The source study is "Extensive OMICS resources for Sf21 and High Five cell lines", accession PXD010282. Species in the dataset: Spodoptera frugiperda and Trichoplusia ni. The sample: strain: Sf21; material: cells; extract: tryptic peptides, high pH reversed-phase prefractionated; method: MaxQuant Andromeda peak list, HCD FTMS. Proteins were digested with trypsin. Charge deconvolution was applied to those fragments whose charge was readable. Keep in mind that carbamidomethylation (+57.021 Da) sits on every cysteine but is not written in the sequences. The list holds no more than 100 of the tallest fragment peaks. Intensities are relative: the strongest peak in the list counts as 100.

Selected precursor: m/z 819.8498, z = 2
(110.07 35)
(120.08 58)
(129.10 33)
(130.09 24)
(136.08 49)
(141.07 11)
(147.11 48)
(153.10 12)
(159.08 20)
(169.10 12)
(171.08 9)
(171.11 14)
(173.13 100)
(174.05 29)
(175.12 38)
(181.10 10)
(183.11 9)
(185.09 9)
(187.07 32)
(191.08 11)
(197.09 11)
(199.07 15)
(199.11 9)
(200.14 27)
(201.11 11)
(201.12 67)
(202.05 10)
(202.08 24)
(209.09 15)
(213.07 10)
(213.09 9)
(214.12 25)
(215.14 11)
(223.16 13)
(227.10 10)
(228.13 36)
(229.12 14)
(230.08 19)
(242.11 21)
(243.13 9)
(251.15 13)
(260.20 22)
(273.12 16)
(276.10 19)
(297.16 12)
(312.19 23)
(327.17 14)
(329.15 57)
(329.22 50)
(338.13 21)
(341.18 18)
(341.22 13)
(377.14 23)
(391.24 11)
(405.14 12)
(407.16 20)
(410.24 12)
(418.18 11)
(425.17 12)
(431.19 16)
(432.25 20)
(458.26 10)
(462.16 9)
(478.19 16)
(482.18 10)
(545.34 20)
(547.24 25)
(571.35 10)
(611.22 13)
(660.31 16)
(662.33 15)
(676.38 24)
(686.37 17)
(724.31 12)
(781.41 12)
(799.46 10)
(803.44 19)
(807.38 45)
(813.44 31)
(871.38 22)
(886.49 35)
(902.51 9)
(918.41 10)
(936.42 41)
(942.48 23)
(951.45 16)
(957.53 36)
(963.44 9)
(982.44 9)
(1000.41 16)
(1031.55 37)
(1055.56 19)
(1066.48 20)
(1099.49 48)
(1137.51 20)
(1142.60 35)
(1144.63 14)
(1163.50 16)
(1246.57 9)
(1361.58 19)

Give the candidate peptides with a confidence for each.
1) VNDFYEFLEM(+15.99)CR: 99%

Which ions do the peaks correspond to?
* 120.08 = immonium F
* 329.15 = b3
* 136.08 = immonium Y
* 1099.49 = y8-CH4SO
* 807.38 = y6-CH4SO
* 936.42 = y7-CH4SO
* 175.12 = y1
* 214.12 = b2
* 871.38 = y6
* 1361.58 = y10-CH4SO
* 1163.50 = y8
* 1000.41 = y7
* 660.31 = y5-CH4SO
* 611.22 = y4
* 724.31 = y5
* 197.09 = b2-NH3
* 418.18 = y3-CH4SO
* 482.18 = y3